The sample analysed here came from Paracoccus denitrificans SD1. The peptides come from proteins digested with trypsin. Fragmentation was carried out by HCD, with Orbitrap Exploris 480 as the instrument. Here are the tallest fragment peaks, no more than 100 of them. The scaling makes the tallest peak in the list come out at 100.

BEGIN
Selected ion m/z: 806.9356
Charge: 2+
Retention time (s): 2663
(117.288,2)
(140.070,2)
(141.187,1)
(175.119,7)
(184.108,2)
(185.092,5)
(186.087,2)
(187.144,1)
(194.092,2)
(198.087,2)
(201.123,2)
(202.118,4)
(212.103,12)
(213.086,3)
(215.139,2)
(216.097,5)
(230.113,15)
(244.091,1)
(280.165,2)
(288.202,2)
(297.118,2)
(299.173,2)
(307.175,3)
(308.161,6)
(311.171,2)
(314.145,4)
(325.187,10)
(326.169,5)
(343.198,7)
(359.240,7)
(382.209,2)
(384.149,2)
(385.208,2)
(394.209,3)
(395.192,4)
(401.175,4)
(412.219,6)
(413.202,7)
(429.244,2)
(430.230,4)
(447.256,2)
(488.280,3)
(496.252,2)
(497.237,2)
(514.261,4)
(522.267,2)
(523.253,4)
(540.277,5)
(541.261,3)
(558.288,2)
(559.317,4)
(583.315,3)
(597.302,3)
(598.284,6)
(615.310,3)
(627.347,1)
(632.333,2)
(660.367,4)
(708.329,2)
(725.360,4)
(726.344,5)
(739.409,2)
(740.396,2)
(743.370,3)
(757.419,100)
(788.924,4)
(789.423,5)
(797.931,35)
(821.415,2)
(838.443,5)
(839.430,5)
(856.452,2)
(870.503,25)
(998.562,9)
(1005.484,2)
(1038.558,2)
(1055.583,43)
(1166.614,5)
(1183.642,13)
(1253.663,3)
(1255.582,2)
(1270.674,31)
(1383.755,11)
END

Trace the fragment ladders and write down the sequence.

Neutral precursor mass: 1611.857 Da, from m/z 806.9356 at charge 2+.

For the y series, read from the C-terminus and start from water plus a proton (19.018):
y1 175.119: +156.101 = R
y2 288.202: +113.083 = L/I
y3 359.240: +71.038 = A
y4 488.280: +129.040 = E
y5 559.317: +71.037 = A
y6 660.367: +101.050 = T
y7 757.419: +97.052 = P
y8 870.503: +113.084 = L/I
y9 998.562: +128.059 = Q
y10 1055.583: +57.021 = G
y11 1183.642: +128.059 = Q
y12 1270.674: +87.032 = S
y13 1383.755: +113.081 = L/I
From: last y ion; to: whole peptide (MH+); difference: 229.11 = a gap consistent with Q + T

From a start of one proton (1.007), the b ions read from the N-terminal end:
b2 230.113: +229.106 = a gap consistent with Q + T
b3 343.198: +113.085 = L/I
b4 430.230: +87.032 = S
b5 558.288: +128.058 = Q
b6 615.310: +57.022 = G
b7 743.370: +128.060 = Q
b8 856.452: +113.082 = L/I

So far the sequence reads [229.106 Da]LSQGQLPTAEALR, with masses in place of the unread parts. Mass does not tell L from I, so L stands for either.

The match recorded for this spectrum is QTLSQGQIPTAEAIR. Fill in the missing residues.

229.106: QT, 229.106 by calculation
The peptide's calculated mass is 1611.858 Da.

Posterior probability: 99%
Peak labels: 757.419 -> y7, 1055.583 -> y10, 797.931 -> p-H2O^2+, 1270.674 -> y12, 870.503 -> y8, 230.113 -> b2, 1183.642 -> y11, 212.103 -> b2-H2O, 1383.755 -> y13, 325.187 -> b3-H2O, 998.562 -> y9, 343.198 -> b3, 175.119 -> y1, 359.240 -> y3, 413.202 -> b4-NH3, 412.219 -> b4-H2O, 598.284 -> b6-NH3, 838.443 -> b8-H2O, 216.097 -> int SQ, 839.430 -> b8-NH3, 540.277 -> b5-H2O, 1166.614 -> y11-NH3, 326.169 -> b3-NH3, 726.344 -> b7-NH3, 725.360 -> b7-H2O, 314.145 -> int QGQ, 401.175 -> int SQGQ, 430.230 -> b4, 202.118 -> a2, 660.367 -> y6, 559.317 -> y5, 488.280 -> y4, 541.261 -> b5-NH3, 597.302 -> b6-H2O, 615.310 -> b6, 213.086 -> b2-NH3, 583.315 -> y11-H2O^2+, 743.370 -> b7, 740.396 -> y7-NH3, 288.202 -> y2, 1038.558 -> y10-NH3, 856.452 -> b8, 198.087 -> int SQ-H2O, 739.409 -> y7-H2O, 385.208 -> int AEAI, 558.288 -> b5, 201.123 -> int LS, 186.087 -> int QG, 215.139 -> int TL, 299.173 -> int GQI, 187.144 -> int TL-CO